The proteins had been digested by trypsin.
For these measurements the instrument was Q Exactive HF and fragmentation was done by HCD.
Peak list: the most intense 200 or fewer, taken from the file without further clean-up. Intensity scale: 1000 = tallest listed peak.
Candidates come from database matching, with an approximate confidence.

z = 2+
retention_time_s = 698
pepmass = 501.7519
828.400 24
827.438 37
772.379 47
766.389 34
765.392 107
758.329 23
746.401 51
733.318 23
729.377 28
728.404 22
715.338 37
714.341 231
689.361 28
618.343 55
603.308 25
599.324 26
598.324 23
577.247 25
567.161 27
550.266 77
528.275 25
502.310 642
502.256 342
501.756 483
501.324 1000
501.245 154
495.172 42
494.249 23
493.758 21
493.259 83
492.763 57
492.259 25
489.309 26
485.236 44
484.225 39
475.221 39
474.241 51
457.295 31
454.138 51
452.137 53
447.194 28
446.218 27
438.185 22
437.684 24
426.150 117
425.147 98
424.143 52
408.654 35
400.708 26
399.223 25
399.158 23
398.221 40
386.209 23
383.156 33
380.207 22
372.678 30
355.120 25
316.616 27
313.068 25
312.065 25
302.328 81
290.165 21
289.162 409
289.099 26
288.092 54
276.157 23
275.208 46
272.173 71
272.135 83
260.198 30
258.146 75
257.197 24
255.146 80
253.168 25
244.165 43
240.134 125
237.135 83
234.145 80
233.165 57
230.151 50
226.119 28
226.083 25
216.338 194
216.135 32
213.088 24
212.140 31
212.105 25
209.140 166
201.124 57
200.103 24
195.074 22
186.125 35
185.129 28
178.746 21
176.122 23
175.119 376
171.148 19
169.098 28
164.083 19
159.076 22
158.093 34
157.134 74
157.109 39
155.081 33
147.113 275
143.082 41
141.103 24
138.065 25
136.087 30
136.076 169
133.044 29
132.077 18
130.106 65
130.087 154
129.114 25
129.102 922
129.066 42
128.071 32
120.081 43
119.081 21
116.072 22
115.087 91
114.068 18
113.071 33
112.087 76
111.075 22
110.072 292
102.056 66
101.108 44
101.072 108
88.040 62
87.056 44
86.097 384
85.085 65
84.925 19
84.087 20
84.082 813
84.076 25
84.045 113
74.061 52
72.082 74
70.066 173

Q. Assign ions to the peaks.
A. 175.119 y1; 289.162 y2; 475.221 y4; 733.318 y6; 528.275 b4; 599.324 b5; 714.341 b6; 828.400 b7; 157.109 y1-H2O; 158.093 y1-NH3; 272.135 y2-NH3; 253.168 b2-NH3; 84.045 E-H2O immonium; 86.097 L/I immonium; 87.056 N immonium; 88.040 D immonium; 102.056 E immonium; 112.087 R-NH3 immonium; 129.114 R immonium; 176.122 y1 isotope; 290.165 y2 isotope

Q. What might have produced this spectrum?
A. LREEADNR
ID confidence: 95%

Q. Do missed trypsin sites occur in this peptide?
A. The number of missed sites is 1: after R2.

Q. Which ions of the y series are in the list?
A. y1, y2, y4 and y6.